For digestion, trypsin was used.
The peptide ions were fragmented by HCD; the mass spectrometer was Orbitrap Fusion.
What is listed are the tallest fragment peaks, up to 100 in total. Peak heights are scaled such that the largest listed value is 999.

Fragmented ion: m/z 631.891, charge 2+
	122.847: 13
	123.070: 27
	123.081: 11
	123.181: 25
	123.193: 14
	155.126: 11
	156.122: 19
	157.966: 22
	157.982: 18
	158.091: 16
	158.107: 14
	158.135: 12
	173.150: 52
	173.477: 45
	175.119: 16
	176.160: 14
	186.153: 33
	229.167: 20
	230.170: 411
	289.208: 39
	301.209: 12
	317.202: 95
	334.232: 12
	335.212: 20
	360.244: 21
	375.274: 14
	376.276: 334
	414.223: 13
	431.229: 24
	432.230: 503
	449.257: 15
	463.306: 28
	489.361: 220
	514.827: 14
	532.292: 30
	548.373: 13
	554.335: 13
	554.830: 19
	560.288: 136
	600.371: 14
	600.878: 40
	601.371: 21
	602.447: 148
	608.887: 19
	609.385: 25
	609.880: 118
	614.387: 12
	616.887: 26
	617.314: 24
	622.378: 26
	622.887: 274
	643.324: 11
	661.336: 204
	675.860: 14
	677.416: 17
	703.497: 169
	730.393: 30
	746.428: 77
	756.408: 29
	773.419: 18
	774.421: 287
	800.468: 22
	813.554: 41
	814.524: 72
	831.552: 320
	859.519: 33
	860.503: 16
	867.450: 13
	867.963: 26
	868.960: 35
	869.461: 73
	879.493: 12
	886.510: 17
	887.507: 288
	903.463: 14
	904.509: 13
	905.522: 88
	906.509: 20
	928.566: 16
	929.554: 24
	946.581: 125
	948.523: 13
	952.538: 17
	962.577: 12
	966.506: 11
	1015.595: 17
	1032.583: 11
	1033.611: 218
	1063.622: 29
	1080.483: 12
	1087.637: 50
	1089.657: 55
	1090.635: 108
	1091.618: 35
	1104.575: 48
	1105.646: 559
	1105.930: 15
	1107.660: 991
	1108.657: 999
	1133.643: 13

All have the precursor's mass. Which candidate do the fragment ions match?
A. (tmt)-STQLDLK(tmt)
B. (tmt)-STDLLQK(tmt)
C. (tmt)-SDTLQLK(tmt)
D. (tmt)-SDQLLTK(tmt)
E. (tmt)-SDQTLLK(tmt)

Final answer: E, (tmt)-SDQTLLK(tmt). How many b and y ions does each candidate match? 6 for A, 4 for B, 8 for C, 8 for D and 12 for E.

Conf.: 99%
Peak assignments: 230.170 = tag ion; 289.208 = a1; 317.202 = b1; 376.276 = y1; 414.223 = b2-H2O; 432.230 = b2; 489.361 = y2; 532.292 = a3; 560.288 = b3; 602.447 = y3; 622.887 = p-H2O++; 643.324 = b4-H2O; 661.336 = b4; 703.497 = y4; 746.428 = a5; 756.408 = b5-H2O; 774.421 = b5; 814.524 = y5-NH3; 831.552 = y5; 887.507 = b6; 928.566 = y6-H2O; 929.554 = y6-NH3; 946.581 = y6